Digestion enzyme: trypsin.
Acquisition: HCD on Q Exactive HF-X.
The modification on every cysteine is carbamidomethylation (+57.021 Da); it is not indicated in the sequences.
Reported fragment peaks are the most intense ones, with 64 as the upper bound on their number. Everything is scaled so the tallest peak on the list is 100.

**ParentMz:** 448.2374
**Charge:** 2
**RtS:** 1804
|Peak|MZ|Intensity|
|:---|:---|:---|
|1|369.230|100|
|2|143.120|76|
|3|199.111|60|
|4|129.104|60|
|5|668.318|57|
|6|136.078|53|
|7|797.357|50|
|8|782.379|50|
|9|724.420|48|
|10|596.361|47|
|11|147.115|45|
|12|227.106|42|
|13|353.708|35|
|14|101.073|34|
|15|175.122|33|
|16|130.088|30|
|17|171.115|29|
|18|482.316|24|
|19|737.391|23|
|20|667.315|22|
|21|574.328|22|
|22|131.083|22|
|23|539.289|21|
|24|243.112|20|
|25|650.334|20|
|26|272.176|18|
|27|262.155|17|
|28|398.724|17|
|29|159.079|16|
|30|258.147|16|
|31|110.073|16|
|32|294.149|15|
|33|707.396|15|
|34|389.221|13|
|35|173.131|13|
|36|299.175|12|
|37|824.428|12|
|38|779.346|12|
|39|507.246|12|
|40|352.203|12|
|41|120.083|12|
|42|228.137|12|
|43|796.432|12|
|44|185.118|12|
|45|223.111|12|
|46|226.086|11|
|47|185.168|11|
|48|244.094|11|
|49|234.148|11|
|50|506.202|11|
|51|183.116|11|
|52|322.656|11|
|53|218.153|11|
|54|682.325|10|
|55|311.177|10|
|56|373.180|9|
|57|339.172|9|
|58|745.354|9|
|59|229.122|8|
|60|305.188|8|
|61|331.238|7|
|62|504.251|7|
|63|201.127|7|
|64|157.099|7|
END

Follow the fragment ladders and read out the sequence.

The precursor ion (m/z 448.2374, charge 2+) has a neutral mass of 894.460 Da.

Starting from water plus a proton (19.018), the y series reads from the C-terminus:
y1 147.115: +128.097 = K
y2 218.153: +71.038 = A
y3 331.238: +113.085 = L/I
y5 574.328: +243.090 = a mass that would fit D + Q, or E + N, or G + W
y6 737.391: +163.063 = Y
y7 824.428: +87.037 = S
Interval from the last y ion to the full peptide (MH+): 71.04 = A

Result: ASY{243.090}LAK, incomplete where a mass is shown. L = Leu or Ile.

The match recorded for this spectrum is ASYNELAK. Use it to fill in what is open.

NE accounts for the 243.090 gap (calc. 243.086).
The whole peptide comes to 894.445 Da, against 894.460 measured.

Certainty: firm, 99%
Ions assigned:
y(1)-18: 129.10
y(1)-17: 130.09
a(2): 131.08
imm. Y: 136.08
y(1): 147.12
b(2): 159.08
y(2)-17: 201.13
y(2): 218.15
a(3): 294.15
y(3): 331.24
y(5): 574.33
y(6): 737.39
y(7): 824.43
Another precursor seems to contribute: AVQNLPPR/2 at m/z 447.77, with b(2) 171.12, y(1) 175.12, y(2) 272.18, b(3) 299.18, y(3) 369.23, y(4) 482.32, y(5) 596.36, y(6) 724.42